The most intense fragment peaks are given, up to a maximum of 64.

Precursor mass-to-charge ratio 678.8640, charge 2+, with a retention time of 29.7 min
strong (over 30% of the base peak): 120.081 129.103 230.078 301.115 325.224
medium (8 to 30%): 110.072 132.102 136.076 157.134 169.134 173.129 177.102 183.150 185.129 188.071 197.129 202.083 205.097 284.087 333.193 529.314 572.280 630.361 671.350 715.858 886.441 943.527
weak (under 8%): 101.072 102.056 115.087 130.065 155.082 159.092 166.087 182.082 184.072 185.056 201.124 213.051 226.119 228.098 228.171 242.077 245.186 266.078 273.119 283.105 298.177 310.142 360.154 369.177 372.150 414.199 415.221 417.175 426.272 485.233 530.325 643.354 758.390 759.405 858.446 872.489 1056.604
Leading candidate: NDAIAIETPVKW 0.99
PTMs: none
Formula: C62H97N15O19
Calculated mass: 1355.7085 Da
Explained intensity: 57%
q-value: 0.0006
Neutral mass: 1355.713 Da
Residues the ladder does not order: N1-D2, P9-V10
Labelled peaks:
301.115 b3+
230.078 b2+
325.224 PVK internal
333.193 y2+
529.314 y4+
284.087 b3-NH3+
197.129 PV internal
943.527 y8+
169.134 PV-CO internal
185.129 AI internal
157.134 AI-CO internal
202.083 a2+
630.361 y5+
205.097 y1+
273.119 a3+
213.051 b2-NH3+
426.272 TPVK internal
414.199 b4+
159.092 Imm-W
102.056 Imm-E
228.171 VK internal
415.221 AIET internal
298.177 TPV internal
759.405 y6+
485.233 b5+
872.489 y7+
283.105 b3-H2O+
1056.604 y9+

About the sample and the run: Organism of origin: Nitrospira moscoviensis. Conditions of this sample: strain: M-1; genome: NZ_CP011801.1; material: cells; medium: NOB mineral salts medium with nitrite; setting: membrane bioreactor, steady state; extract: membrane protein fraction (DDM solubilised). Protease: chymotrypsin. For these measurements the instrument was Q Exactive.